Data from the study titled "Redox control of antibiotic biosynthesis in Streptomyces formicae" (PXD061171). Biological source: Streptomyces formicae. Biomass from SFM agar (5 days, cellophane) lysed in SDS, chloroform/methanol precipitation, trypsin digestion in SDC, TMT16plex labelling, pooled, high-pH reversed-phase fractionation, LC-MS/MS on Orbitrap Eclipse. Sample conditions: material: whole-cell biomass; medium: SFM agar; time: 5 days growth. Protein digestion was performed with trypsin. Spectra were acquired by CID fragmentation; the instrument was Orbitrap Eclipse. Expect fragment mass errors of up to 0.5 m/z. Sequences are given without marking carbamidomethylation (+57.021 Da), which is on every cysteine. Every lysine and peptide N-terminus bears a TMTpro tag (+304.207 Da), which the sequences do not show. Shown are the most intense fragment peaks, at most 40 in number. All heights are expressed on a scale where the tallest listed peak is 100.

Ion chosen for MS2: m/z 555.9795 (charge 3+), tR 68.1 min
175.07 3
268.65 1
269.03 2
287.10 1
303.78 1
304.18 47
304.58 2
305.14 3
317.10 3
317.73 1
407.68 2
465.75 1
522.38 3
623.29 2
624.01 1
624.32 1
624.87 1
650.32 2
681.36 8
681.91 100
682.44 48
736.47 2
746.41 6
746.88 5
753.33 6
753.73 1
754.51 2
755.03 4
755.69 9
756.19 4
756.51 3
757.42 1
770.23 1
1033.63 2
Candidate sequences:
1. GRDVVVLGFDER (confidence 0.99)
Mods: only the fixed ones
Elemental formula: C67[13C]7H121N19[15N]2O22
Error: -0.2 ppm
Order taken from the database: G1-D3, V4-L7, G8-D10
Fragment matches: {"175.07": "y1", "304.18": "y2", "317.10": "b3^2", "522.38": "b7^2", "681.91": "b10^2", "746.41": "b11^2", "1033.63": "y9"}